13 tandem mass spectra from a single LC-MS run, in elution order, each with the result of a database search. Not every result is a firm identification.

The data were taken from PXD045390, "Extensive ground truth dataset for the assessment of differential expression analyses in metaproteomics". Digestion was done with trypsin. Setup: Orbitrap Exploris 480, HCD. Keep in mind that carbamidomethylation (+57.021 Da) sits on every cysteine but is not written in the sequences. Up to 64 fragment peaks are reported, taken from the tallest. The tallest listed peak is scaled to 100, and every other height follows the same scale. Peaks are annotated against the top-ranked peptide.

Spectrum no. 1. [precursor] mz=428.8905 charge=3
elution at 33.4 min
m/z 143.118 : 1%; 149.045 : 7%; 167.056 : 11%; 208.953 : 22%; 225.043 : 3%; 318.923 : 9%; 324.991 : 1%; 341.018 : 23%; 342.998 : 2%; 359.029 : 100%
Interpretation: not identified

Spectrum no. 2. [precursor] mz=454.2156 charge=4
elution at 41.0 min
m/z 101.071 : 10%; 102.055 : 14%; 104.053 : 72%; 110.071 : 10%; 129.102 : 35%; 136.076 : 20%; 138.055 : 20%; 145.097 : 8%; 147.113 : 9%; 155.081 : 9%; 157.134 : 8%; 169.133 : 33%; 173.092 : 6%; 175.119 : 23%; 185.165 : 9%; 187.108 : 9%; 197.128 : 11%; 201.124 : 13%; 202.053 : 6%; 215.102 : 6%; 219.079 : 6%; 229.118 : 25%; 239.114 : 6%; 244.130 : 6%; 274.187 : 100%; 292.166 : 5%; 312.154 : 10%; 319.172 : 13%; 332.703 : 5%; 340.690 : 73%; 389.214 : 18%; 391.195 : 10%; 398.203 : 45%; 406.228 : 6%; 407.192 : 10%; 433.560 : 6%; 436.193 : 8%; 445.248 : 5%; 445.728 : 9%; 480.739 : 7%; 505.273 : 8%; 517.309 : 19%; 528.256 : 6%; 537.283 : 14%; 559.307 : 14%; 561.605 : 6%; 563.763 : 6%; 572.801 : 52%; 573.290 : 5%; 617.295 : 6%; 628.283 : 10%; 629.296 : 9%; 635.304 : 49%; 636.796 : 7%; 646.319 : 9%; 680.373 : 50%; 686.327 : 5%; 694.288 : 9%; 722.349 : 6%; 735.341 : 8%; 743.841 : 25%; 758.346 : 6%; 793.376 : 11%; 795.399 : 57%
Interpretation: unassigned
Some peaks fit a peptide that may have been co-isolated: IDYKDVR, charge 2, m/z 454.75; its peaks: y(1) 175.119, b(2) 229.118, y(2) 274.187, y(3) 389.214, y(4) 517.309, b(5) 635.304, y(5) 680.373, y(6) 795.399

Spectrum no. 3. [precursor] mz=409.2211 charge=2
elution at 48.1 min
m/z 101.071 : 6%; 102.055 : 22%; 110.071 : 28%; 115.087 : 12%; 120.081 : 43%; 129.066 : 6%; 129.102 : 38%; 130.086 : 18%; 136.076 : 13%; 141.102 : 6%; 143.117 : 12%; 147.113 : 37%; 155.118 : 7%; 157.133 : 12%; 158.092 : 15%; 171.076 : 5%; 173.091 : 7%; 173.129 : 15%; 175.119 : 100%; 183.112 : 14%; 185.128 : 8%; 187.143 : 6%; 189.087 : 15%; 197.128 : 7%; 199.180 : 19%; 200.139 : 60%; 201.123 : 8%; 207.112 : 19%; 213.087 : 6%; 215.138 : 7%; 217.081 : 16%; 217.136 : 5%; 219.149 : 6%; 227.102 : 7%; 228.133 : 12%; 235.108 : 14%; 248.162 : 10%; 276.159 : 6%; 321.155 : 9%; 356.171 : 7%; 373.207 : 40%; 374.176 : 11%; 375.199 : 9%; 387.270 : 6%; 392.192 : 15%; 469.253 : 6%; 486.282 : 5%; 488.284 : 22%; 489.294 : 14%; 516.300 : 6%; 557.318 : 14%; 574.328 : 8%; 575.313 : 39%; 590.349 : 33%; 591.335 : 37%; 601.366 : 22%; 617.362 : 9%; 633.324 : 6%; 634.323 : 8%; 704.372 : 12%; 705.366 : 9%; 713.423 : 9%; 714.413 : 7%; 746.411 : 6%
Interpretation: no reliable match

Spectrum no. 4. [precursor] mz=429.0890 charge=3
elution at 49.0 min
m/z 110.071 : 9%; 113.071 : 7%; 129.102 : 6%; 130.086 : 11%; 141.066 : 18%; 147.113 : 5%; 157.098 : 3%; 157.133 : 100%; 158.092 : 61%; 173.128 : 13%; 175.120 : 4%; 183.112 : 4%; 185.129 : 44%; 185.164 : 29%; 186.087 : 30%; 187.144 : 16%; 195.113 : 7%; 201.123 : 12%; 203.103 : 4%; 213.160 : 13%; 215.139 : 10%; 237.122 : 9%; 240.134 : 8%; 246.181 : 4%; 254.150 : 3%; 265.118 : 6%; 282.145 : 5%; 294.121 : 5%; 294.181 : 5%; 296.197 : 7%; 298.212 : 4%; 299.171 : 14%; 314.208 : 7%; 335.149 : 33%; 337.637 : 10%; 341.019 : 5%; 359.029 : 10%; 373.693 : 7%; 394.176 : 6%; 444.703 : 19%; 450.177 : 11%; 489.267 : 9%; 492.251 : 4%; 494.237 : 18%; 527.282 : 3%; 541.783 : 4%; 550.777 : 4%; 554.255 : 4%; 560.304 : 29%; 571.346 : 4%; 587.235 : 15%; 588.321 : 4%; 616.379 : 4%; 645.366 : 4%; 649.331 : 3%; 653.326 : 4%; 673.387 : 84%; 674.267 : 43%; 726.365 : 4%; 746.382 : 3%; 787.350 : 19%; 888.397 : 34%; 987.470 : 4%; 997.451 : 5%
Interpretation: no reliable match
Some peaks fit a peptide that may have been co-isolated: NALVTLSHDCR, charge 3, m/z 429.21; its peaks: y(1) 175.120, b(2) 186.087, b(3) 299.171, y(2) 335.149, y(3) 450.177, y(4) 587.235, y(5) 674.267, y(6) 787.350, y(7) 888.397, y(8) 987.470

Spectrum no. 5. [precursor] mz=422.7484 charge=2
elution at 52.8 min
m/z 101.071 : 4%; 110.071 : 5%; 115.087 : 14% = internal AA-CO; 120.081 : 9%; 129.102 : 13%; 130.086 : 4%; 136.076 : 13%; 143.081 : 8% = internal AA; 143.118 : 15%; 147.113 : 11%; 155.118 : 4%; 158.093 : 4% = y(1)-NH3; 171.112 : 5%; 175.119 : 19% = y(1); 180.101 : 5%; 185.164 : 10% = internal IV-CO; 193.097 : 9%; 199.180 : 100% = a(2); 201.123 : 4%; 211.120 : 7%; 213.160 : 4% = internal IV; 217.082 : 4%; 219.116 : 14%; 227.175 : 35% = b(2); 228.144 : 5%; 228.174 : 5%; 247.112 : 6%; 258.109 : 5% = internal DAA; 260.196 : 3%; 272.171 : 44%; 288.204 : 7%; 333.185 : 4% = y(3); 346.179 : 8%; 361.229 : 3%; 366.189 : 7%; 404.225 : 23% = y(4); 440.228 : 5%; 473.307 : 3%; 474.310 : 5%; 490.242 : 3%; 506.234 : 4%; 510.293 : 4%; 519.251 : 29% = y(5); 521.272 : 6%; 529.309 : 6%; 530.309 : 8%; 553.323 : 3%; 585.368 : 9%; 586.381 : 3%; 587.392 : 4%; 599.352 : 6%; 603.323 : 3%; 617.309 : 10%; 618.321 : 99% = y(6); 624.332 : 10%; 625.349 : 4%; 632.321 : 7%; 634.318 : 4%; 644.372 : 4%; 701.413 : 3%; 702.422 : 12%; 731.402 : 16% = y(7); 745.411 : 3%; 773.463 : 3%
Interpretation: LIVDAASR
Certainty: favoured
Not ruled out: LLVDAASR (outside chance)
The I/L forms fit the peaks equally well.

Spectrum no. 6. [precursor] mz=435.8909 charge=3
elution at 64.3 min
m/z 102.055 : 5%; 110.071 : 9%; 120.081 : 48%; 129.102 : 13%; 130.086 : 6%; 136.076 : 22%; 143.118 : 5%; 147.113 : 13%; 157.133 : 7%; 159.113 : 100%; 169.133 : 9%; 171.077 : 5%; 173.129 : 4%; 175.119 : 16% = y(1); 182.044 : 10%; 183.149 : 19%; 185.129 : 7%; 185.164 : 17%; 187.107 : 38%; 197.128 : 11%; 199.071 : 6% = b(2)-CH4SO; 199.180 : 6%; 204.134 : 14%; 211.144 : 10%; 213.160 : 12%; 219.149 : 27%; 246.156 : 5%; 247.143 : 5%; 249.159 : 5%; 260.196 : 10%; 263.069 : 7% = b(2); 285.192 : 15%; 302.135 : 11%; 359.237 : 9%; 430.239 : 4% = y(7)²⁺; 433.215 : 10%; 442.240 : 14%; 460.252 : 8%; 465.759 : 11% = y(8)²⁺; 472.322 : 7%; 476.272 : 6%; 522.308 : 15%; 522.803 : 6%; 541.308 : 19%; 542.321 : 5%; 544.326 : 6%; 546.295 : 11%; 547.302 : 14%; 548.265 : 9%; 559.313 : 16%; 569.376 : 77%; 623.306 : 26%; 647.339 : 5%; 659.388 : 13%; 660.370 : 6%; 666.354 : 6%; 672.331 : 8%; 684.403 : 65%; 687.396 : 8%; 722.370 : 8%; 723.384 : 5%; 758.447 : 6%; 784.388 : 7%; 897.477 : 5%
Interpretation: DM(+15.99)LAVSDNLRR
Certainty: uncertain
Not ruled out: none close
Probably mixed in: SVDPLLAR, charge 2, m/z 435.76; its peaks: b(2) 187.107, y(2) 246.156, b(3) 302.135, y(3) 359.237, y(4) 472.322, y(5) 569.376, y(6) 684.403

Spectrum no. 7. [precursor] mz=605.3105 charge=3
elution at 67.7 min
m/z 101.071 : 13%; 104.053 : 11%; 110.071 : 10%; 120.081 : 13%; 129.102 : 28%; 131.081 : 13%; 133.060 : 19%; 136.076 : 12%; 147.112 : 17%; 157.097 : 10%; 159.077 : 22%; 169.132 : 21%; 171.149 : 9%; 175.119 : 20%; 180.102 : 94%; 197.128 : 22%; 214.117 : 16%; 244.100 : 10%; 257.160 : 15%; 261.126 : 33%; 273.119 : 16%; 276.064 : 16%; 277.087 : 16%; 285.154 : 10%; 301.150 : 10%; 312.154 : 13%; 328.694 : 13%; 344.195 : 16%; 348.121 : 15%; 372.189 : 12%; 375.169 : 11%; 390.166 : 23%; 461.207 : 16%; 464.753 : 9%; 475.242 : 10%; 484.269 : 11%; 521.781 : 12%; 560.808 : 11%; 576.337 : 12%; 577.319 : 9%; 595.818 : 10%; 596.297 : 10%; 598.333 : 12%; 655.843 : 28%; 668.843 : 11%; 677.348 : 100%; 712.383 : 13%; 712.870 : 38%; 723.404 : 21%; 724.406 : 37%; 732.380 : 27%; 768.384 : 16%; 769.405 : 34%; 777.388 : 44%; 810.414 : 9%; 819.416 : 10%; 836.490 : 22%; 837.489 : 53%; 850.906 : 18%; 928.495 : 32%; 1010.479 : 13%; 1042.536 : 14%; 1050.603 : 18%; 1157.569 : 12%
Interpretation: no confident match
Some peaks fit a peptide that may have been co-isolated: ASGGVIFTTVQK, charge 2, m/z 604.34; its peaks: y(1) 147.112, b(2) 159.077, b(4) 273.119, b(5) 372.189, y(5) 576.337, y(6) 723.404, y(7) 836.490

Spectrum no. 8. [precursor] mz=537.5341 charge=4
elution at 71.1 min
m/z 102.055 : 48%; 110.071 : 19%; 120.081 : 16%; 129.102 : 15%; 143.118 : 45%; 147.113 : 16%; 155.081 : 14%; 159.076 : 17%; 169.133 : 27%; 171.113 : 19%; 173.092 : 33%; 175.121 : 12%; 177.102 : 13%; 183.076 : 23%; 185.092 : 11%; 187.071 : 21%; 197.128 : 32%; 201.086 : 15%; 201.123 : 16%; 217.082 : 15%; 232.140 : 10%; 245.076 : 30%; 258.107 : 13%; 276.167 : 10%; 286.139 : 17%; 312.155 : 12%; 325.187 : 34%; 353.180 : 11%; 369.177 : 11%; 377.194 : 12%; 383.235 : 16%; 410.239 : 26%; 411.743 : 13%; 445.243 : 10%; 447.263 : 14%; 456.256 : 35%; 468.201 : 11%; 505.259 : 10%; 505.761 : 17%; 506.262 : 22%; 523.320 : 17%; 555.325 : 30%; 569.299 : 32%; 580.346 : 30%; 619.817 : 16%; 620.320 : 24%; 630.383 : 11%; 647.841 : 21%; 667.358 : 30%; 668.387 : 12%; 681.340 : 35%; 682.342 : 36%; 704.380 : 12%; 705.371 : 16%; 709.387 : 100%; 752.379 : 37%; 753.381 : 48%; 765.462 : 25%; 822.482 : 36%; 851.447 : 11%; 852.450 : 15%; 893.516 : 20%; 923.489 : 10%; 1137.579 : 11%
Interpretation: unassigned

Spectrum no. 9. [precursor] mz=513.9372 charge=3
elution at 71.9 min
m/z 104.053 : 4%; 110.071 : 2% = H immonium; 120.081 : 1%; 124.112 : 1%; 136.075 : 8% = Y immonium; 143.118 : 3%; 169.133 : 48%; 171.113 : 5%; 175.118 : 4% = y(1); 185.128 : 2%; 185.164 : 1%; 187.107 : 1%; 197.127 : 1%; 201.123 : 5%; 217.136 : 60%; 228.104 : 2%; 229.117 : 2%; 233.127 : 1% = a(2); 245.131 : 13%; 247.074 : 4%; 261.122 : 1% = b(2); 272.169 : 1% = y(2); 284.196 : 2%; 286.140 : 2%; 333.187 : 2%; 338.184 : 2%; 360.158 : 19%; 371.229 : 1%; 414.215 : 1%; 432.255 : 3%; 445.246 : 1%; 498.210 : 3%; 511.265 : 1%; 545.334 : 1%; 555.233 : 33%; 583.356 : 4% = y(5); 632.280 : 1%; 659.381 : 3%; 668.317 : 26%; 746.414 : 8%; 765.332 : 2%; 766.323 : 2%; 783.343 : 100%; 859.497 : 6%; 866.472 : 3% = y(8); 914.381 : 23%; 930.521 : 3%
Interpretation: YPYIHPADPTIPR
Certainty: uncertain
Not ruled out: none close
Probably mixed in: LMDIGCYR, charge 2, m/z 514.24; its peaks: b(2) 245.131, y(2) 338.184, b(3) 360.158, y(3) 498.210, y(4) 555.233, y(5) 668.317, y(6) 783.343, y(7) 914.381

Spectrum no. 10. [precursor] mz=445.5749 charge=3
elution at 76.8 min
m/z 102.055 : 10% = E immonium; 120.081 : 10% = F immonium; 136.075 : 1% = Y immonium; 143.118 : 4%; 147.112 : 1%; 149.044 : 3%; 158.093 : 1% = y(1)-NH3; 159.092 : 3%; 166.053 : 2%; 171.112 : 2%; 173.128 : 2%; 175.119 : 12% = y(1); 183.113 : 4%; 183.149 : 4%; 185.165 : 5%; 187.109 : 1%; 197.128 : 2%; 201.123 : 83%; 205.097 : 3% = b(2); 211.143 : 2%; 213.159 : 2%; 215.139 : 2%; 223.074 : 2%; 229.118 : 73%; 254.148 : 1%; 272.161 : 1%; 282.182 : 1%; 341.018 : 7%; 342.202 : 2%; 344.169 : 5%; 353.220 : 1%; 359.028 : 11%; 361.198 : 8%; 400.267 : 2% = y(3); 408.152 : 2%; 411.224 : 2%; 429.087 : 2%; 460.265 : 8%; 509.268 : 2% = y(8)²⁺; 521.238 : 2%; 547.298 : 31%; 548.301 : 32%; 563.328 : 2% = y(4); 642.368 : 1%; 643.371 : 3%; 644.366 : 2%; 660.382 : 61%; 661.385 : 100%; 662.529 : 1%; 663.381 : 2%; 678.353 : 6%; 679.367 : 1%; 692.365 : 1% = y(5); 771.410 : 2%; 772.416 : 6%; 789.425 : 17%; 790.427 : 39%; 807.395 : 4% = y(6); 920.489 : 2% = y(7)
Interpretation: FGIPLDEYPKR
Certainty: probable
Not ruled out: none close
Bonds covered: 8 of 10
Probably mixed in: VELSVWR, charge 2, m/z 444.75; its peaks: b(2) 229.118, b(3) 342.202, y(2) 361.198, y(3) 460.265, y(4) 547.298, y(5) 660.382, y(6) 789.425

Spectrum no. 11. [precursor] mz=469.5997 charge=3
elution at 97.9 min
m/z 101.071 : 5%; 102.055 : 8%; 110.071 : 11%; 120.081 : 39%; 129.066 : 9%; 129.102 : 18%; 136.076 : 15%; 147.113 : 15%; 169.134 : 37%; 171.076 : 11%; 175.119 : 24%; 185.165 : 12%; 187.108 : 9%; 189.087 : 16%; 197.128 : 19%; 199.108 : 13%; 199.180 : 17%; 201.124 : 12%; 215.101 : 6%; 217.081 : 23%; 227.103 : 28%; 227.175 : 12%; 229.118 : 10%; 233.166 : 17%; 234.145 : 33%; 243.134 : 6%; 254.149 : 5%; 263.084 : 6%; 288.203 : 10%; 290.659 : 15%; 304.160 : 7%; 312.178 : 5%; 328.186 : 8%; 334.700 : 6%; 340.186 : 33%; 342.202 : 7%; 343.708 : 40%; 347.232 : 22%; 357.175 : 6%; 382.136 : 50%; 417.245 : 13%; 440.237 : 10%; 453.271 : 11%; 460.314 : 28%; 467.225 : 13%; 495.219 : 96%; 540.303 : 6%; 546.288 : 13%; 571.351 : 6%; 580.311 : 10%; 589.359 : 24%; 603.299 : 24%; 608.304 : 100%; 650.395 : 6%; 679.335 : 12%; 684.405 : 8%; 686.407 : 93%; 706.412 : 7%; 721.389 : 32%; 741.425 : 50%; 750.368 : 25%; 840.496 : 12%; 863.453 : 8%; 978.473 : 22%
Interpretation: unassigned

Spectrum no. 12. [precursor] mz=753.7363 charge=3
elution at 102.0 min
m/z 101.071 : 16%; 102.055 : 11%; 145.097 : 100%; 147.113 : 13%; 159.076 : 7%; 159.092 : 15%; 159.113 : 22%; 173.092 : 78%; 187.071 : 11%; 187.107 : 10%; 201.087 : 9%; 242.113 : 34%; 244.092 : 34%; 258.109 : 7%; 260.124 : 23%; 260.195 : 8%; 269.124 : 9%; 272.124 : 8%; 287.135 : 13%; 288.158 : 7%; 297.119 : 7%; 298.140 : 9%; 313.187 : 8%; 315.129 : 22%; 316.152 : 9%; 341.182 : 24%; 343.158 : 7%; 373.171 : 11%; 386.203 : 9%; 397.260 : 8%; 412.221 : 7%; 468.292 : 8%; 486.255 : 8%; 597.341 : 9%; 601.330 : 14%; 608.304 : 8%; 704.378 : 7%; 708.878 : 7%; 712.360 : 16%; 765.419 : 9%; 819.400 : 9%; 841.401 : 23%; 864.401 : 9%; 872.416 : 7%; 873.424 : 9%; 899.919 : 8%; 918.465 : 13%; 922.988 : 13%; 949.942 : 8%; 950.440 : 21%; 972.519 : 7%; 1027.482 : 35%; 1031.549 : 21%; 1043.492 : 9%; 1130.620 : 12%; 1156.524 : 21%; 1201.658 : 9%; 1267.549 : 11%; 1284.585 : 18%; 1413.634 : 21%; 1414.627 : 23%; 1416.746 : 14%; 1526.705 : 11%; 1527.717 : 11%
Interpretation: unknown
Some peaks fit a peptide that may have been co-isolated: TASVTAAELEQEWEDEAHLK, charge 3, m/z 753.02; its peaks: y(1) 147.113, b(2) 173.092, b(3) 260.124, y(2) 260.195, y(4) 468.292, y(6) 712.360, y(7) 841.401, y(8) 1027.482, y(9) 1156.524, y(10) 1284.585, y(11) 1413.634, y(12) 1526.705

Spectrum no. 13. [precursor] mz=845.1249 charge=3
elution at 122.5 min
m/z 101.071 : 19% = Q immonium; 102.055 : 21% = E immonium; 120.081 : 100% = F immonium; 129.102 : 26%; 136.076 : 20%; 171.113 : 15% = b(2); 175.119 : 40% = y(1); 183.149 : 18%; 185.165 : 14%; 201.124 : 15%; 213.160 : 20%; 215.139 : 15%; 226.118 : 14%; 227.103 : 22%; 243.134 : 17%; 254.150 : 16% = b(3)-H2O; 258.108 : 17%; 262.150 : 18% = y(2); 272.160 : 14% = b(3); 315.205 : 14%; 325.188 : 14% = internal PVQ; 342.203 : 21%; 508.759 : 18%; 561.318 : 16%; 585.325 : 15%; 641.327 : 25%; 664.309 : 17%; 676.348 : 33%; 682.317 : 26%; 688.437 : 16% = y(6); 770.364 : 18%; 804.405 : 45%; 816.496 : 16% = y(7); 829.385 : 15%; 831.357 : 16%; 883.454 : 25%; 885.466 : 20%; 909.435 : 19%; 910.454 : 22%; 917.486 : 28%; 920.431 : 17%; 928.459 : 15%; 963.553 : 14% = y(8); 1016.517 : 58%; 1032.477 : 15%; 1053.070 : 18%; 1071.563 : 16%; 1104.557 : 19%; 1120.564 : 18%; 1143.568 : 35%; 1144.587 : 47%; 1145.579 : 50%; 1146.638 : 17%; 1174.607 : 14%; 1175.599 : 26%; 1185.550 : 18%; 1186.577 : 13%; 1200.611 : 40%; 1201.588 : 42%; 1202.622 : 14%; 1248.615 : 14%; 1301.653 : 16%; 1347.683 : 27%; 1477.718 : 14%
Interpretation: GITVNPVQSTITEETFQTLLVSR
Certainty: favoured
Not ruled out: none close